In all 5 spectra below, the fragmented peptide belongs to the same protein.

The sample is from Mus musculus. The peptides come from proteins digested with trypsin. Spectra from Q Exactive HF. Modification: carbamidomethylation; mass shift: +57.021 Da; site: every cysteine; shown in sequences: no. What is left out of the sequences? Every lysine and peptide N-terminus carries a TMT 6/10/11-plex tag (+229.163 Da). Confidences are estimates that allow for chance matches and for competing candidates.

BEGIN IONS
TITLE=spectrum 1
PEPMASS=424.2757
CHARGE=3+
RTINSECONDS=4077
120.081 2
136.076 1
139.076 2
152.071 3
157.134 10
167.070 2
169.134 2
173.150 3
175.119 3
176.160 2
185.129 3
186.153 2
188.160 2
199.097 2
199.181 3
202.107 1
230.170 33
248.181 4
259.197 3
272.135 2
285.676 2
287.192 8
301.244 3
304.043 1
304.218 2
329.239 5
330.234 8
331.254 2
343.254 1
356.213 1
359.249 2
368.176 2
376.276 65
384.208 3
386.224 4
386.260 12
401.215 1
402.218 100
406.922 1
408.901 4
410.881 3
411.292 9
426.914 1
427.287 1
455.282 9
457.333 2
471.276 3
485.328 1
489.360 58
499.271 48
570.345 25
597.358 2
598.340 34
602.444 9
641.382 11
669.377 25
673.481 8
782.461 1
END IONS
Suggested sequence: GDPVAILK, probability 0.99
Annotated peaks: y1+ 376.28; y2+ 489.36; y3+ 602.44; y4+ 673.48; b1+ 287.19; b2+ 402.22; b3+ 499.27; b4+ 598.34; b5+ 669.38; b6+ 782.46; y1-NH3+ 359.25; b2-H2O+ 384.21; a1+ 259.20; a3+ 471.28; a4+ 570.35; a5+ 641.38; AI-CO internal 157.13; AI internal 185.13; intact tag 230.17

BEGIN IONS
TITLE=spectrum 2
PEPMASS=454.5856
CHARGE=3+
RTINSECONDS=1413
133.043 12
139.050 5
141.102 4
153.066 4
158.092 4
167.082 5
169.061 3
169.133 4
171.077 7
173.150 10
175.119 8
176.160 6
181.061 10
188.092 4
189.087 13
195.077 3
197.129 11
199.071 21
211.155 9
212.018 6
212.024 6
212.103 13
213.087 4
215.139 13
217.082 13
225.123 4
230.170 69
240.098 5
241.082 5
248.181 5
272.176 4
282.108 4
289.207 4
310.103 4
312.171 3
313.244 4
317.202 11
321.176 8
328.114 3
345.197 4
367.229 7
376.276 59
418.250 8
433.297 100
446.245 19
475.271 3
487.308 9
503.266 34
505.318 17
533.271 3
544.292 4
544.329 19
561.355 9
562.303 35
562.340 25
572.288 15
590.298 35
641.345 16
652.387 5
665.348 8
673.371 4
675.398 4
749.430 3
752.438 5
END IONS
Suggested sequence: SEGSPNQGK, probability 0.99
Annotated peaks: y1+ 376.28; y2+ 433.30; y3+ 561.36; y4+ 675.40; b1+ 317.20; b2+ 446.25; b3+ 503.27; b4+ 590.30; y3-NH3+ 544.33; b4-H2O+ 572.29; a1+ 289.21; a2+ 418.25; a3+ 475.27; a4+ 562.30; PN internal 212.10; intact tag 230.17

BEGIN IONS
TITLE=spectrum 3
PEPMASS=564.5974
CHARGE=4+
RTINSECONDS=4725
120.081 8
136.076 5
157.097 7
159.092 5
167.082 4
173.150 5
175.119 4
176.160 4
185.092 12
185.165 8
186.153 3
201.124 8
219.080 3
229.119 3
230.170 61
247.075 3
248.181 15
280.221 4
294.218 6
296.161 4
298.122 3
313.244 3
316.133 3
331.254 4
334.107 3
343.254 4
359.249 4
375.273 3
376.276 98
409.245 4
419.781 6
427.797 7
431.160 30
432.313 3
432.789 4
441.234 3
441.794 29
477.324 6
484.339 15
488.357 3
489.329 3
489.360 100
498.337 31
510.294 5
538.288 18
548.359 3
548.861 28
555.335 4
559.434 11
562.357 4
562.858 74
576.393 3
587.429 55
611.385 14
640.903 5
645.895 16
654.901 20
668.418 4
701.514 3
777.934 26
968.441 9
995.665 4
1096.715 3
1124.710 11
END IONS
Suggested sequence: KPPTLEPSMDIVLK, probability 0.99
Annotated peaks: y1+ 376.28; y2+ 489.36; y4+ 701.51; b1+ 587.43; b1++ 294.22; b4++ 441.79; b5+ 995.67; b5++ 498.34; b6+ 1124.71; b6++ 562.86; b7++ 611.39; b8++ 654.90; b10++ 777.93; y1-NH3+ 359.25; b4-H2O++ 432.79; b5-H2O++ 489.33; b8-H2O++ 645.90; a1+ 559.43; a6+ 1096.72; PS-CO internal 157.10; PS-H2O internal 167.08; PS internal 185.09; DI-CO internal 201.12; SM internal 219.08; DI internal 229.12; MD internal 247.08; PPT internal 296.16; PSM-H2O internal 298.12; PSM internal 316.13; SMD internal 334.11; PPTL internal 409.25; PSMD internal 431.16; PTLE internal 441.23; PPTLE internal 538.29; intact tag 230.17

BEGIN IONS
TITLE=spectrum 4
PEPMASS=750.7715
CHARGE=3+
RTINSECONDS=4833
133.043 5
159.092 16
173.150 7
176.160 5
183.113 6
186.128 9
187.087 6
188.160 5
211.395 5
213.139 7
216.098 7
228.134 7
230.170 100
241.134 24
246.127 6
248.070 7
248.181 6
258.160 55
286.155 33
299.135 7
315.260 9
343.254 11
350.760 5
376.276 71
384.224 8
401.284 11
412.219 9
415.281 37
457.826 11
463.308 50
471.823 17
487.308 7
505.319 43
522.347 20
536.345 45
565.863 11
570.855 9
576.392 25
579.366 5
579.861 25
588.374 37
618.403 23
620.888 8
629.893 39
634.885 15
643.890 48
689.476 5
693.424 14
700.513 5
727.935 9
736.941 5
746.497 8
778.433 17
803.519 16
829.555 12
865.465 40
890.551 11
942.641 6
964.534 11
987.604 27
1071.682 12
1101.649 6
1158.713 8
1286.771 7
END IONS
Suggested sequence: LKELESQVSCLEK, probability 0.99
Annotated peaks: y1+ 376.28; y2+ 505.32; y3+ 618.40; y4+ 778.43; y5+ 865.47; y6+ 964.53; b1+ 343.25; b2+ 700.51; b2++ 350.76; b3+ 829.56; b3++ 415.28; b4+ 942.64; b4++ 471.82; b5+ 1071.68; b5++ 536.35; b6+ 1158.71; b6++ 579.86; b7+ 1286.77; b7++ 643.89; b8++ 693.42; b9++ 736.94; y2-H2O+ 487.31; b4-NH3++ 463.31; b6-H2O++ 570.86; b7-H2O++ 634.89; b9-H2O++ 727.94; a1+ 315.26; SQ internal 216.10; QV internal 228.13; SC internal 248.07; immonium C(cam) 133.04; intact tag 230.17

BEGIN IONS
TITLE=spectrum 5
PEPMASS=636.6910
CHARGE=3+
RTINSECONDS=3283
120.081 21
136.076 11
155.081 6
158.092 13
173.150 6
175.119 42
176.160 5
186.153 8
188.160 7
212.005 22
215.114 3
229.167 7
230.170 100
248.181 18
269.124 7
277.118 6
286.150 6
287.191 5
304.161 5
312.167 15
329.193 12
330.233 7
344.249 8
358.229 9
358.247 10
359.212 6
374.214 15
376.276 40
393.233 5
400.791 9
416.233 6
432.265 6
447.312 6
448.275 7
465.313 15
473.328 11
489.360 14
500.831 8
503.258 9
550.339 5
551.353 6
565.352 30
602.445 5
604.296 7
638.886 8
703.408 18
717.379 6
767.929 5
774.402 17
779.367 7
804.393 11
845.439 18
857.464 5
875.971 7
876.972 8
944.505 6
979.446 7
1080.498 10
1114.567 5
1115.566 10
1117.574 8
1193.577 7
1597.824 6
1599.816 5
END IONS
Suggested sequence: QKLTAEFEEAQR, probability 0.99
Annotated peaks: y1+ 175.12; y3+ 374.21; y4+ 503.26; y6+ 779.37; y8+ 979.45; y9+ 1080.50; y10+ 1193.58; b1+ 358.23; b2++ 358.25; b4++ 465.31; b5++ 500.83; b6++ 565.35; b7++ 638.89; b8++ 703.41; b9++ 767.93; y1-NH3+ 158.09; y2-NH3+ 286.15; a1+ 330.23; immonium F 120.08; intact tag 230.17
Apparently also in the isolation window: GEMGLGAVPGR (2+, m/z 636.85): y3+ 329.19; b2+ 416.23; b4+ 604.30; b5+ 717.38; b6+ 774.40; b7+ 845.44; y9+ 857.46; b8+ 944.51

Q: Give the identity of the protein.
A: Ribosome-binding protein 1 (Rrbp1, Q99PL5).